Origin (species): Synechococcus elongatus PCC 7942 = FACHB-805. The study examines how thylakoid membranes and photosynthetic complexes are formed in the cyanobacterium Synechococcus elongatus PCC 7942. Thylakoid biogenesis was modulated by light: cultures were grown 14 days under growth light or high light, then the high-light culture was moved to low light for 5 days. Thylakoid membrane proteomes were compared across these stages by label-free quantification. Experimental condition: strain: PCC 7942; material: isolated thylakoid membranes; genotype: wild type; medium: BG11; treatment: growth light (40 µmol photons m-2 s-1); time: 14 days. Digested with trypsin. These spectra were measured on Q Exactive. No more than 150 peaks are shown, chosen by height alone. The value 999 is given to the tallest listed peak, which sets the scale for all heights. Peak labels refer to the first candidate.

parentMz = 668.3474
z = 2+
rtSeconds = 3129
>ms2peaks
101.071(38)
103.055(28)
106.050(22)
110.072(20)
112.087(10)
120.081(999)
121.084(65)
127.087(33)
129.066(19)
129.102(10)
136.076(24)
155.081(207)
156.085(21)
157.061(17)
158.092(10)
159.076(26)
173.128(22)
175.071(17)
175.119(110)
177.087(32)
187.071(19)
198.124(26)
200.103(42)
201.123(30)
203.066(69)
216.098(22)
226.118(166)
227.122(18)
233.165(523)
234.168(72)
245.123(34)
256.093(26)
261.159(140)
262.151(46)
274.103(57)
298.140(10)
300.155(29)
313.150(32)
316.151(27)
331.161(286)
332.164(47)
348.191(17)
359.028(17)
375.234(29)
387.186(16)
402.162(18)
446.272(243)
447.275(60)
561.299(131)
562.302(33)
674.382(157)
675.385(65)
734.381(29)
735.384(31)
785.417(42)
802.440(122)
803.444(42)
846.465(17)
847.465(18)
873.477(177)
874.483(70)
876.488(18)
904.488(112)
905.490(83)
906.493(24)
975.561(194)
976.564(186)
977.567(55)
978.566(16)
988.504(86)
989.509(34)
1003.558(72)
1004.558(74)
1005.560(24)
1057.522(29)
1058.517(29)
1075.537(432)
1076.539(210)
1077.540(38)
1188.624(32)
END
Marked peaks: 101.071: Q immonium | 112.087: R-NH3 immonium | 120.081: F immonium | 121.084: F immonium isotope | 158.092: y1-NH3 | 159.076: int DA-CO | 173.128: int LS-CO | 175.071: int SD-CO | 175.119: y1 | 187.071: int DA | 200.103: int AQ | 201.123: int LS | 203.066: int SD | 233.165: a2 | 234.168: a2 isotope | 245.123: y2-NH3 | 256.093: int SDA-H2O | 261.159: b2 | 262.151: y2 | 274.103: int SDA | 298.140: int LSD-H2O | 300.155: int LDA | 316.151: int LSD | 348.191: b3 | 375.234: y3 | 387.186: int LSDA | 402.162: int SDAQ | 446.272: y4 | 447.275: y4 isotope | 561.299: y5 | 562.302: y5 isotope | 674.382: y6 | 675.385: y6 isotope | 785.417: y7-NH3 | 802.440: y7 | 803.444: y7 isotope | 873.477: y8 | 874.483: y8 isotope | 988.504: y9 | 989.509: y9 isotope | 1057.522: b10-NH3 | 1058.517: y10-NH3 | 1075.537: y10 | 1076.539: y10 isotope | 1077.540: y10 2nd isotope | 1188.624: y11
Top hit: FLSDAQLDALSR
Confidence in the match: secure, 99%
Not ruled out: n/a
PTMs: none | Theoretical neutral mass: 1334.6830 Da | Bond coverage: 11 of 11 | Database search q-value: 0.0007 | Observed mass: 1334.680 Da | Residues whose order the peaks leave open: none